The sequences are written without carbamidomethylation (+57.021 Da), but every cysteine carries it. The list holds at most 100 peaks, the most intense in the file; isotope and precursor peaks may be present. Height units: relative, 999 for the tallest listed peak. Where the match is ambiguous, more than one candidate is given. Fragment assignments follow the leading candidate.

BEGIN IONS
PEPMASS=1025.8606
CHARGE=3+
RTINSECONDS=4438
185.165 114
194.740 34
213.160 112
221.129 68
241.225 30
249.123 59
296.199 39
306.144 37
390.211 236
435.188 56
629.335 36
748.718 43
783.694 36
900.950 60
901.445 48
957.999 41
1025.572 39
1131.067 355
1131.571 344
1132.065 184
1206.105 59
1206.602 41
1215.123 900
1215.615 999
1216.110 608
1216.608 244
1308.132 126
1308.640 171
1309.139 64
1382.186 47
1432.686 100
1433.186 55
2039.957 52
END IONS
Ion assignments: 390.211 (y4), 900.950 (y17++), 1131.067 (y21++), 1215.123 (y23++ +PA), 1308.132 (y25++ +GE), 213.160 (b2 +IV), 1206.105 (y23-H2O++), 296.199 (b3-H2O), 629.335 (b6-H2O), 185.165 (a2), 221.129 (internal-TF-CO), 249.123 (internal-TF), 306.144 (internal-TFG), 435.188 (internal-TFGE), 901.445 (y17++ M+1), 1131.571 (y21++ M+1), 1132.065 (y21++ M+2), 1206.602 (y23-H2O++ M+1), 1215.615 (y23++ M+1), 1216.110 (y23++ M+2), 1216.608 (y23++ M+3), 1308.640 (y25++ M+1), 1309.139 (y25++ M+2)
Likeliest peptide: IVTFGEPAPSYLTGLNWLETAGRPDGSAR, probability 60%
Precursor neutral mass: 3074.560 Da

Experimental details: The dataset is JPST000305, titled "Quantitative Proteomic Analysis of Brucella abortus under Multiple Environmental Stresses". Species of origin: Brucella abortus. Experimental condition: strain: 104-M; material: cells. Cleaved with trypsin. Mass spectrometer used: Q Exactive.